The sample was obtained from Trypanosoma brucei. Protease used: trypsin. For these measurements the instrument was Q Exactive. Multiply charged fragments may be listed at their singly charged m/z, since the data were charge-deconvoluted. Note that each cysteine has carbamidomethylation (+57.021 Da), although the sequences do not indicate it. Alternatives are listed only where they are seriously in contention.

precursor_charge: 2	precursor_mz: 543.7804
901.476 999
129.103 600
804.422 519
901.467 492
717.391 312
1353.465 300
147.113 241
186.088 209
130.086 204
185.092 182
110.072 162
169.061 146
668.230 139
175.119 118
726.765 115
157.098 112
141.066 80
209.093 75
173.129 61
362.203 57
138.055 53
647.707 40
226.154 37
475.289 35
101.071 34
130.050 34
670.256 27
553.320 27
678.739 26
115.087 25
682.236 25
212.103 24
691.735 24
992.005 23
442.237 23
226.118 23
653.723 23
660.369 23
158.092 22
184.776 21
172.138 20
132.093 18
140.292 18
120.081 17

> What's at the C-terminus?
Lysine, i.e. K.

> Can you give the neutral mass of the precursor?
Result 1085.546 Da; calc: (m/z − 1.00728) × 2.

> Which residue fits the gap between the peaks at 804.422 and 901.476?
Gap 97.054: proline (P), residue mass 97.053.

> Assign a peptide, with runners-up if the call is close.
ANPSGGQLSQK (confidence 99%)

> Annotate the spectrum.
immonium Q = 101.071, y1-H2O = 129.103, y1-NH3 = 130.086, y1 = 147.113, internal PS-CO = 157.098, a2 = 158.092, b2-NH3 = 169.061, internal PS = 185.092, b2 = 186.088, internal NP = 212.103, y3 = 362.203, y9-H2O++ = 442.237, y4 = 475.289, y6 = 660.369, y7 = 717.391, y8 = 804.422, y9 = 901.476

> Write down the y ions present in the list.
y1, y3, y4, y6, y7, y8 and y9.

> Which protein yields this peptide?
Protein phosphatase 2C, putative (Tb11.03.0390, Q387H4), residues 187 to 197.

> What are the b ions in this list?
b2.

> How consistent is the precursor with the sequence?
Calc. m/z 543.7805, error -0.3 ppm.